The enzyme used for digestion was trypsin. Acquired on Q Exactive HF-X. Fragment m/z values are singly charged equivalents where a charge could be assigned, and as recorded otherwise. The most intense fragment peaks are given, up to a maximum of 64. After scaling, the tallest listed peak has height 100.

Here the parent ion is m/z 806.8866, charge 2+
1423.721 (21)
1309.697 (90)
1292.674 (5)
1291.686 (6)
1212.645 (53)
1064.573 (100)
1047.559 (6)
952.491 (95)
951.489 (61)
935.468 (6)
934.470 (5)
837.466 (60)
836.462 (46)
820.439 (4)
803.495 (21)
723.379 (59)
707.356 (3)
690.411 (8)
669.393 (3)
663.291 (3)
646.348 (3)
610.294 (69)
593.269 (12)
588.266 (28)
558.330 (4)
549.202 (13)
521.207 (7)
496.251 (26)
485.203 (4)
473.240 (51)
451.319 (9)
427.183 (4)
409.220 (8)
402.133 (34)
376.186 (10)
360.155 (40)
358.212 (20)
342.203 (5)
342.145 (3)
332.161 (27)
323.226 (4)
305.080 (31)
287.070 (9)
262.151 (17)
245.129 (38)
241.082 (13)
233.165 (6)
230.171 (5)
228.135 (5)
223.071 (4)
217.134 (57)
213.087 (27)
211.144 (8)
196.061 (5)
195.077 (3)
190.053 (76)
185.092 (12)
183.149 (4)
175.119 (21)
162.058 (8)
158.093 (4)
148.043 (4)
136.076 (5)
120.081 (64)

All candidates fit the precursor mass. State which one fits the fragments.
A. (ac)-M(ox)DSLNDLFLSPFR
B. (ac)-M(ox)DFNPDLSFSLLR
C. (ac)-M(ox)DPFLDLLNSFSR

C, that is, (ac)-M(ox)DPFLDLLNSFSR.

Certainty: 99%
Peak assignments: 175.119 = y1, 262.151 = y2, 409.220 = y3, 496.251 = y4, 610.294 = y5, 723.379 = y6, 836.462 = y7, 951.489 = y8, 1064.573 = y9, 1423.721 = y12, 190.053 = b1, 305.080 = b2, 402.133 = b3, 549.202 = b4, 158.093 = y1-NH3, 593.269 = y5-NH3, 934.470 = y8-NH3, 241.082 = b2-CH4SO, 287.070 = b2-H2O, 485.203 = b4-CH4SO, 162.058 = a1, 521.207 = a4, 185.092 = int. DP-CO, 213.087 = int. DP, 217.134 = int. PF-CO, 228.135 = int. LN, 245.129 = int. PF, 342.203 = int. LDL, 358.212 = int. PFL, 360.155 = int. DPF, 376.186 = int. FLD, 473.240 = int. DPFL, 120.081 = imm(F), 935.468 = y8-NH3 iso1